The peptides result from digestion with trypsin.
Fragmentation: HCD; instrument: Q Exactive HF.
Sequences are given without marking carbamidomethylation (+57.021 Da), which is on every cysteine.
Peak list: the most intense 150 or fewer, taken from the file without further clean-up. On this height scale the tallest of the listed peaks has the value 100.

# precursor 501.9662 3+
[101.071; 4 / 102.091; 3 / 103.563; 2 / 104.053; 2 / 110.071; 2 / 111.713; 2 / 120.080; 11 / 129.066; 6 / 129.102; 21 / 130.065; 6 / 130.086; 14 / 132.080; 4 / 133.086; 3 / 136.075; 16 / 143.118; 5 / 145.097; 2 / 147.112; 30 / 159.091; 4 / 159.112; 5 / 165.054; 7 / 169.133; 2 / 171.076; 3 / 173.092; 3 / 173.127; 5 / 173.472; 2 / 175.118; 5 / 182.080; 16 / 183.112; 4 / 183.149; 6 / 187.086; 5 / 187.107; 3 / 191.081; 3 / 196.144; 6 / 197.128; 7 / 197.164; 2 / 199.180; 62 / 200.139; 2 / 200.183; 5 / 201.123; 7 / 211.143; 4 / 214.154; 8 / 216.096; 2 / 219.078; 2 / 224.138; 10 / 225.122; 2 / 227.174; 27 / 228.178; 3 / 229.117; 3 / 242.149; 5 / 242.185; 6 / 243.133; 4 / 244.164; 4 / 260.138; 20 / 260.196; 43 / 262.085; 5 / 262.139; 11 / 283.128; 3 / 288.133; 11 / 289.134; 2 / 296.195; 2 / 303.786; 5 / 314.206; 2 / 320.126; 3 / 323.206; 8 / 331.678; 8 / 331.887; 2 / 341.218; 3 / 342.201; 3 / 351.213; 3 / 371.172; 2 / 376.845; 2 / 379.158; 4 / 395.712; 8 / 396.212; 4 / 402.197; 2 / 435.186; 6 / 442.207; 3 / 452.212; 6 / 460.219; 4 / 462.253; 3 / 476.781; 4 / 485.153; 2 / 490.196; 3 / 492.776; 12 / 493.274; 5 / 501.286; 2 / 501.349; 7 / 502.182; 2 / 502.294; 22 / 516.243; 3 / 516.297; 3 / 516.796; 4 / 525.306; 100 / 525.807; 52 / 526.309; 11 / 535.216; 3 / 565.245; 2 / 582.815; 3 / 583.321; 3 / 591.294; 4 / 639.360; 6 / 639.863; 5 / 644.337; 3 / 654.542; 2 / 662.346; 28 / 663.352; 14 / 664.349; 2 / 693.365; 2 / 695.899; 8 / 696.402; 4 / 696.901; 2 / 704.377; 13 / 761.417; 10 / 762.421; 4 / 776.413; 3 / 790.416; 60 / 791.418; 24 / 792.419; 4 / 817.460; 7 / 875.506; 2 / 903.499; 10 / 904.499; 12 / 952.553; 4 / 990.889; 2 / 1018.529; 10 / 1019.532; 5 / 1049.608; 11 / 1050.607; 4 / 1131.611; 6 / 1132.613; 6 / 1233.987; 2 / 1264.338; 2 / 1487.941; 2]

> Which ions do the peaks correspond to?
y1 +K = 147.112, y2 +I = 260.196, y9 = 952.553, y9++ = 476.781, y10 +P = 1049.608, y10++ = 525.306, y11++ +D = 582.815, y12++ +L = 639.360, y13++ +L = 695.899, b2 +IL = 227.174, y1-H2O = 129.102, y1-NH3 = 130.086, y2-H2O = 242.185, y10-H2O++ = 516.297, y10-NH3++ = 516.796, a2 = 199.180, int. LLD = 342.201, int. PPR = 351.213, a2 isotope = 200.183, b2 isotope = 228.178, y10++ isotope = 525.807, y10++ 2nd isotope = 526.309, y11++ isotope = 583.321, y12++ isotope = 639.863, y13++ isotope = 696.402, y13++ 2nd isotope = 696.901, y10 isotope = 1050.607

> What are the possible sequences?
ILLDPPRPLGGDIK (confident)

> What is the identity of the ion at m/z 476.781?
It is y9++ at m/z 476.781: the last 9 residues (PRPLGGDIK), charge 2+.

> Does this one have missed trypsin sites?
Count: 0.

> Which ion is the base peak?
m/z 525.306 = y10++; the last 10 residues (PPRPLGGDIK), charge 2+.